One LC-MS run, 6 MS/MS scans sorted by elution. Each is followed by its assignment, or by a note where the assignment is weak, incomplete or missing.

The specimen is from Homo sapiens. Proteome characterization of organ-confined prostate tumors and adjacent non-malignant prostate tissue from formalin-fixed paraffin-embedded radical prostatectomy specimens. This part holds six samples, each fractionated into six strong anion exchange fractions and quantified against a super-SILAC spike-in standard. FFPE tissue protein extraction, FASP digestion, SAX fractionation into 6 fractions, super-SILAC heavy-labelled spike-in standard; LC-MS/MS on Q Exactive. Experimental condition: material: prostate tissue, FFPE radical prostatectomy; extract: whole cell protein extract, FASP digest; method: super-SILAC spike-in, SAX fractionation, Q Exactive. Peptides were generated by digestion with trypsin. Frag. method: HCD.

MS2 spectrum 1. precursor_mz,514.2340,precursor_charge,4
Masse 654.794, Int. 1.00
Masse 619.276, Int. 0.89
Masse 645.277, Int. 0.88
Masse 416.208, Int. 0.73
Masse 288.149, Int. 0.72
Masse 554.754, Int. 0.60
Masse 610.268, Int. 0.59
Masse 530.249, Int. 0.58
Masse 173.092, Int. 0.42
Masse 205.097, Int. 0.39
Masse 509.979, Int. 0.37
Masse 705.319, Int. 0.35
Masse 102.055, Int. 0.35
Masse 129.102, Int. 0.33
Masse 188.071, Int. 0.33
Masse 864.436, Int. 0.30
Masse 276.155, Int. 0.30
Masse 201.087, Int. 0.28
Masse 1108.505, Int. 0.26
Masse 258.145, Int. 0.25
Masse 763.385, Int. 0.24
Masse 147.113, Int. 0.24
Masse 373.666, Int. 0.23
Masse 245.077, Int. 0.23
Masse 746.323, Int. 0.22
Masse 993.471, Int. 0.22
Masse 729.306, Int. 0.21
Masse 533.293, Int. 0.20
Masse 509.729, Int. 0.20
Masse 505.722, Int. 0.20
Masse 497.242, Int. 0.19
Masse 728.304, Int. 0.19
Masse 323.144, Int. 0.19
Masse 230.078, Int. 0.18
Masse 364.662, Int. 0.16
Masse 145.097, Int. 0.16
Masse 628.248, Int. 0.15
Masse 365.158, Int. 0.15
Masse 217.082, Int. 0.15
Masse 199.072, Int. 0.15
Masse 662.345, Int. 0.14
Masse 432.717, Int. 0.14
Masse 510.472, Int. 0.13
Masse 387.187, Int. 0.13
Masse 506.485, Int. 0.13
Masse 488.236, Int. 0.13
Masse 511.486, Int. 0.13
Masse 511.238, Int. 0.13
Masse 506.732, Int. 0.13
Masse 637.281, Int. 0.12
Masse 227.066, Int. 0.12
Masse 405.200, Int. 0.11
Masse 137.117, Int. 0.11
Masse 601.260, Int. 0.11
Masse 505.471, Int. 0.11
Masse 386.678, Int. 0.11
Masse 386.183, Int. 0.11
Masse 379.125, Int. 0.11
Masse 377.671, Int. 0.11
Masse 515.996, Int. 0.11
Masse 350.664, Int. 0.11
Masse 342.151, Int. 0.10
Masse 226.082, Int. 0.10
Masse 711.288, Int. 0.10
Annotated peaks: 102.06 is immonium E | 129.10 is y1-18 | 145.10 is int(TA-28) | 147.11 is y1 | 173.09 is int(TA) | 199.07 is int(DT-18) | 201.09 is int(AE) | 217.08 is int(DT) | 227.07 is int(EN(+0.98)-18) | 230.08 is int(ND) | 245.08 is int(EN(+0.98)) | 258.15 is y2-18 | 276.16 is y2 | 288.15 is b2 | 323.14 is b5(2+) | 364.66 is b6-18(2+) | 365.16 is b6-17(2+) | 373.67 is b6(2+) | 387.19 is y3-18 | 405.20 is y3 | 416.21 is b3 | 432.72 is y7(2+) | 488.24 is y8-18(2+) | 497.24 is y8(2+) | 509.73 is precursor-18(4+) | 509.98 is precursor-17(4+) | 530.25 is b4 | 533.29 is y4 | 554.75 is y9(2+) | 610.27 is y10-18(2+) | 619.28 is y10(2+) | 628.25 is b5-17 | 645.28 is b5 | 654.79 is y11(2+) | 705.32 is y12(2+) | 729.31 is b6-17 | 746.32 is b6 | 763.39 is y6 | 864.44 is y7 | 993.47 is y8 | 1108.51 is y9
Putative IDs:
1) RMQNDTAEN(+0.98)ETTEKEEK - 99%

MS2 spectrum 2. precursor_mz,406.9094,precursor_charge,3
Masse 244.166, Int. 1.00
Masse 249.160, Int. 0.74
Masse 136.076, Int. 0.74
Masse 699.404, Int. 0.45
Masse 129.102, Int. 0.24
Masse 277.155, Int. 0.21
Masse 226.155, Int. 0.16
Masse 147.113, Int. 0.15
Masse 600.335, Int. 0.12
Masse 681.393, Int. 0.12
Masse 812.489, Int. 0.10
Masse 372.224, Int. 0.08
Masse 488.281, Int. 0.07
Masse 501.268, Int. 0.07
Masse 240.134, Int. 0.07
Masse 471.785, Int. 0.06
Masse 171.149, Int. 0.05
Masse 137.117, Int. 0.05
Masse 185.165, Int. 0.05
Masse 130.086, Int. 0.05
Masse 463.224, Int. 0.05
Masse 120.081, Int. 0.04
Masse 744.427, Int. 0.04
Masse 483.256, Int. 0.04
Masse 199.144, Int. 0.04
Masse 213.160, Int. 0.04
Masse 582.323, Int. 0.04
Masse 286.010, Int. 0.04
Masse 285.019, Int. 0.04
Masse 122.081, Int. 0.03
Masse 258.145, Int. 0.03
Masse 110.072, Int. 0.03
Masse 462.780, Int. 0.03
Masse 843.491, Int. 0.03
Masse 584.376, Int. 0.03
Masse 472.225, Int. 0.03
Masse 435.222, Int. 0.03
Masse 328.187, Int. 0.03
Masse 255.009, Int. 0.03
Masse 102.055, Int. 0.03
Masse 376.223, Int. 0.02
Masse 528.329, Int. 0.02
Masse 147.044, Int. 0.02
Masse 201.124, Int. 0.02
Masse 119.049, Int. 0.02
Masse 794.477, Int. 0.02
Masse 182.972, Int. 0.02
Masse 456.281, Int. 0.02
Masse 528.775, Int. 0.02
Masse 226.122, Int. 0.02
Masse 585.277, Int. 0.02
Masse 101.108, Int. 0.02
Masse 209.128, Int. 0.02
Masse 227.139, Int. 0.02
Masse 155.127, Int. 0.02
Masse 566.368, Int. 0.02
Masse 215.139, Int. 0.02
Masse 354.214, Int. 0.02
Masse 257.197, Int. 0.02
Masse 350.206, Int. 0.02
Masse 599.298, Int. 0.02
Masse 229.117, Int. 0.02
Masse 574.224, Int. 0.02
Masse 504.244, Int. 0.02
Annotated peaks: 101.11 is immonium K | 102.06 is immonium E | 129.10 is y1-18 | 130.09 is y1-17 | 136.08 is immonium Y | 147.11 is y1 | 171.15 is int(VV-28) | 185.17 is int(IV-28) | 199.14 is int(VV) | 201.12 is int(VE-28) | 213.16 is int(IV) | 226.16 is y2-18 | 227.14 is y2-17 | 229.12 is int(VE) | 240.13 is int(EK-18) | 244.17 is y2 | 249.16 is a2 | 257.20 is int(KK) | 258.15 is int(EK) | 277.16 is b2 | 328.19 is int(VVE) | 372.22 is int(KKD) | 376.22 is b3 | 456.28 is int(VVEK) | 462.78 is y8-18(2+) | 471.79 is y8(2+) | 488.28 is b8(2+) | 501.27 is int(EKKD) | 528.33 is y9(2+) | 744.43 is y6 | 843.49 is y7
Putative IDs:
1) YIVVEKKDPK - 99%

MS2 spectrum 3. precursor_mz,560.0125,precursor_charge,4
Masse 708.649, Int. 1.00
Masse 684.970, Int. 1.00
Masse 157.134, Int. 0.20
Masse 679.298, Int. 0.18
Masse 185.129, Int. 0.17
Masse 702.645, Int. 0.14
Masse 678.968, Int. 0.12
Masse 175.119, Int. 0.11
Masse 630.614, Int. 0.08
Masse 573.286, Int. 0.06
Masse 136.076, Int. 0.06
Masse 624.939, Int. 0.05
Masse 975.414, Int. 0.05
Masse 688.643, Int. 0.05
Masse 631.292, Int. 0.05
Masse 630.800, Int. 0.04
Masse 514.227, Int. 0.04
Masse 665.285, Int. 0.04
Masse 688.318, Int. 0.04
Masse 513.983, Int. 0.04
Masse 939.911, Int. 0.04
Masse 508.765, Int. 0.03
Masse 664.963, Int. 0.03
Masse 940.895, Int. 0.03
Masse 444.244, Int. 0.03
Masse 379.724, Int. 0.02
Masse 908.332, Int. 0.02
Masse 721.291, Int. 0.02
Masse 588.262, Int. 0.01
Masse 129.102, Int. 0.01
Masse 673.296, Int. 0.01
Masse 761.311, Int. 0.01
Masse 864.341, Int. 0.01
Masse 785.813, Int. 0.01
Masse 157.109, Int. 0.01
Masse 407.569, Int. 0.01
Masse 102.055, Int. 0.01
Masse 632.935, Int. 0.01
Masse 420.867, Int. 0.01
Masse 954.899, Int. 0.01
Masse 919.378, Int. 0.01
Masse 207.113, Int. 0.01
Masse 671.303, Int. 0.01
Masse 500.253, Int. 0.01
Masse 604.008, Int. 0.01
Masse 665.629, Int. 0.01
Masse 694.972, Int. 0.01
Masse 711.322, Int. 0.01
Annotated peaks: 102.06 is immonium E | 136.08 is immonium Y | 157.11 is y1-18 | 157.13 is a2 | 175.12 is y1 | 185.13 is b2 | 379.72 is y6(2+) | 420.87 is y10(3+) | 444.24 is y7(2+) | 500.25 is y8-17(2+) | 508.77 is y8(2+) | 513.98 is y16(4+) | 573.29 is y9(2+) | 630.61 is y15(3+) | 630.80 is y10(2+) | 684.97 is y16(3+) | 688.32 is y11(2+) | 708.65 is y17(3+)
Putative IDs:
1) IAYQRN(+0.98)DDDEEEAARERR - 50%
2) IAYQ(+0.98)RNDDDEEEAARERR - 40%
3) IAYQRNDDDEEEAARERR selected as M+1 - 5%

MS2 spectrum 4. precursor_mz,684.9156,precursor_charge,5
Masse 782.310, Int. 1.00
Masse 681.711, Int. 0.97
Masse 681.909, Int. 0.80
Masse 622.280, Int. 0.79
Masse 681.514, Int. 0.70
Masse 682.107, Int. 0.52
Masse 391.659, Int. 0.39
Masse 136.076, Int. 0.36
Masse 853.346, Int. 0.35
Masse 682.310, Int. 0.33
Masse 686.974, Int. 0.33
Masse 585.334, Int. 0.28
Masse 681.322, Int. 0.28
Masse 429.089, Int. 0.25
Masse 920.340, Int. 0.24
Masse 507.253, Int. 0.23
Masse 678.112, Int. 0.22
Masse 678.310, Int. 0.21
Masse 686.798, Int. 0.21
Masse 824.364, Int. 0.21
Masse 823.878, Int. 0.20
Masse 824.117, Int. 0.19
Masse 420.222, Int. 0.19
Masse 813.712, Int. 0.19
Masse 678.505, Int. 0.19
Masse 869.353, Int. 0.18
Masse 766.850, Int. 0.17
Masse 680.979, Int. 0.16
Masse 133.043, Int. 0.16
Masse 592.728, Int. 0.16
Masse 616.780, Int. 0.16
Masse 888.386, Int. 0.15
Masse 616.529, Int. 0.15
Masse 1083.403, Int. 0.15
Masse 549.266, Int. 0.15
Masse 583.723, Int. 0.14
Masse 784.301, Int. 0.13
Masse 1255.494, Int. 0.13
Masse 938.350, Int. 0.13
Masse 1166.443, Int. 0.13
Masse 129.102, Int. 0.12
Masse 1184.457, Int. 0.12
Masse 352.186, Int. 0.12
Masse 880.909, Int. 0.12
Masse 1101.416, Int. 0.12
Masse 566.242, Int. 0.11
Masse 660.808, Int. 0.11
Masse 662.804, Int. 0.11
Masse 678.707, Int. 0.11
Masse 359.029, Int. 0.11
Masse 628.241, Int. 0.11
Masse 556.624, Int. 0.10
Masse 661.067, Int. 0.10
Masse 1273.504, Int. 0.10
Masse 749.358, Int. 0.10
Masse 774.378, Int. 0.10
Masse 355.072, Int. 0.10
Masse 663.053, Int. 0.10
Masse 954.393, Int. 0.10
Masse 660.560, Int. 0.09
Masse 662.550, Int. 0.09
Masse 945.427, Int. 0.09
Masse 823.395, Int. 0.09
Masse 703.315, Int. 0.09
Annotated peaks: 391.66 is y6(2+) | 549.27 is y13(3+) | 566.24 is y4 | 681.32 is precursor-18(5+) | 681.51 is precursor-17(5+) | 681.71 is precursor-17(5+)+i | 681.91 is precursor-17(5+)+2i | 682.11 is precursor-17(5+)+3i | 766.85 is y12(2+) | 774.38 is b7 | 782.31 is y6 | 813.71 is b21(3+) | 823.40 is y13(2+) | 869.35 is y7 | 880.91 is y14(2+) | 888.39 is b16(2+) | 945.43 is y15(2+)
Putative IDs:
1) KTDRGTDDSPKDSQEDLQERHLSSEEMMR - 90%
Another precursor seems to contribute: ESEYHYEYTAC(+57.02)DSTGSR, charge 3, m/z 685.61; its peaks: 420.22 is y4 | 507.25 is y5 | 622.28 is y6 | 853.35 is y8 | 938.35 is b7 | 954.39 is y9 | 1101.42 is b8 | 1273.50 is b10

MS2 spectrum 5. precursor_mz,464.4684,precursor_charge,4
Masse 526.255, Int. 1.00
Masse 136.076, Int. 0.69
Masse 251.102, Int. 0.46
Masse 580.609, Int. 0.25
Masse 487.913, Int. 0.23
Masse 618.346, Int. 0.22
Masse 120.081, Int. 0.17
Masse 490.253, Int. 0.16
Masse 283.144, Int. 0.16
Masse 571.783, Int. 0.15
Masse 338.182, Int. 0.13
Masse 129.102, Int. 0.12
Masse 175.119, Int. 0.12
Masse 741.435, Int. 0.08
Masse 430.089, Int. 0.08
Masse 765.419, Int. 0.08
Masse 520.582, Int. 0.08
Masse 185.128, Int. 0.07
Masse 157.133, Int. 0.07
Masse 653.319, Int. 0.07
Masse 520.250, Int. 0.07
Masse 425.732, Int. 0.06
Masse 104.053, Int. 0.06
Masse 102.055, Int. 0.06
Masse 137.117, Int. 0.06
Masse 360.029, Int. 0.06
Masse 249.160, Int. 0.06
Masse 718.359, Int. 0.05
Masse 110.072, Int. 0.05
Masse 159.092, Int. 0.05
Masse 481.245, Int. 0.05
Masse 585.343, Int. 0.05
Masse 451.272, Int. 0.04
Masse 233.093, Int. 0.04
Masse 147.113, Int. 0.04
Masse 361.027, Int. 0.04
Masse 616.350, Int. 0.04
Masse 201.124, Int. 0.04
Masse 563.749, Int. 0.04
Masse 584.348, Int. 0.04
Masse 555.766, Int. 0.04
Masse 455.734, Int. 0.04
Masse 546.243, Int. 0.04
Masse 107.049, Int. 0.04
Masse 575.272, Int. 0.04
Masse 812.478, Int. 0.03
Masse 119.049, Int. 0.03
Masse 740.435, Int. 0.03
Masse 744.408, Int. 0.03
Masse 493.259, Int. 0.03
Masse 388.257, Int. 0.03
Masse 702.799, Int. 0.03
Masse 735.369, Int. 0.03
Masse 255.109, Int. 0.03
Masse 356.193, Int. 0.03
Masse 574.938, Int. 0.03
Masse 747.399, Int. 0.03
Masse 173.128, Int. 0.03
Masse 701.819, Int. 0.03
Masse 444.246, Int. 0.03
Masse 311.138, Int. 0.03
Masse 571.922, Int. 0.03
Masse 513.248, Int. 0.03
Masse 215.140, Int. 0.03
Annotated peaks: 102.06 is immonium E | 136.08 is immonium Y | 175.12 is y1 | 251.10 is a2 | 338.18 is y2 | 425.73 is y6(2+) | 481.25 is y7-18(2+) | 487.91 is y10(3+) | 490.25 is y7(2+) | 526.26 is y11(3+) | 571.78 is y8(2+) | 580.61 is y12(3+) | 653.32 is y9(2+) | 702.80 is b10(2+)
Putative IDs:
1) DYDRYYERNELYR - 99%

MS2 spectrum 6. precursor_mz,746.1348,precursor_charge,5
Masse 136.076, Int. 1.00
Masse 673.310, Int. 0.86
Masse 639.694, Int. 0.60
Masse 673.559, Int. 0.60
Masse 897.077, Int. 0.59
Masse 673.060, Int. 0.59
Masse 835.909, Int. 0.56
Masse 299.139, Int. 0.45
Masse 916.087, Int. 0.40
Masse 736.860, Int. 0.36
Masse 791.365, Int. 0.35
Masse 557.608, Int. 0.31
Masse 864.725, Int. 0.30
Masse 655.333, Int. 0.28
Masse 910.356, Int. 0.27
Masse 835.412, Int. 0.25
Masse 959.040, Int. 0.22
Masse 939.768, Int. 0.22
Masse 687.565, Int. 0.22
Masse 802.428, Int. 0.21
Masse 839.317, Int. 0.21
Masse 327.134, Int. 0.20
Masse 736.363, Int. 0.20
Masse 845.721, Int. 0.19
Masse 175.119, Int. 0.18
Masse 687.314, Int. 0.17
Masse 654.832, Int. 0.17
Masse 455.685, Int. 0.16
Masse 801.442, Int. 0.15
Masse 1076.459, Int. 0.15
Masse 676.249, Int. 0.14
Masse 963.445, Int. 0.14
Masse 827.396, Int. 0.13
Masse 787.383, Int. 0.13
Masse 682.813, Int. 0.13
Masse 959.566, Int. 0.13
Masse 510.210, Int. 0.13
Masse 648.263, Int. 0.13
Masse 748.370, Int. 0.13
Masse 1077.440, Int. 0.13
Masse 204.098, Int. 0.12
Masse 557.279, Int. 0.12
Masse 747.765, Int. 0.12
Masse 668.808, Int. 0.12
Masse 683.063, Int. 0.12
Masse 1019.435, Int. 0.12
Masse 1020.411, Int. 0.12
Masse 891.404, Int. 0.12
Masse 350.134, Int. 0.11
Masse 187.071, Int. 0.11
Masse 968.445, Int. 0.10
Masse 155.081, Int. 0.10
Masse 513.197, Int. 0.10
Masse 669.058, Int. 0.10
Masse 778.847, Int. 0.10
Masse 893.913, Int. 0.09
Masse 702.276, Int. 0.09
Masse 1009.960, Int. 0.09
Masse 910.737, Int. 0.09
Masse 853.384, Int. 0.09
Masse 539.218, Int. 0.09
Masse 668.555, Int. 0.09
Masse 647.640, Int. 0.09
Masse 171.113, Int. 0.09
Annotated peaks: 136.08 is immonium Y | 155.08 is int(GP) | 175.12 is y1 | 187.07 is int(EG) | 299.14 is a2 | 327.13 is b2 | 350.13 is int(YEG) | 513.20 is b4 | 557.61 is y14(3+) | 648.26 is a5 | 655.33 is y11(2+) | 676.25 is b5 | 736.86 is y12(2+) | 787.38 is y13(2+) | 791.37 is y21(3+) | 801.44 is y6 | 827.40 is y14-17(2+) | 835.91 is y14(2+) | 839.32 is b6 | 845.72 is y22(3+) | 864.73 is y23(3+) | 897.08 is y24(3+) | 910.36 is b7 | 916.09 is y25(3+) | 939.77 is y26(3+) | 963.45 is y27(3+) | 1020.41 is b9-18 | 1077.44 is b20(2+)
Putative IDs:
1) YYEGYYAAGPGYGGRNDSDPTYGQQ(+0.98)GHPNTWKR - 25%
2) YYEGYYAAGPGYGGRN(+0.98)DSDPTYGQQGHPNTWKR - 20%
3) YYEGYYAAGPGYGGRNDSDPTYGQ(+0.98)QGHPNTWKR - 20%
4) YYEGYYAAGPGYGGRNDSDPTYGQQGHPN(+0.98)TWKR - 15%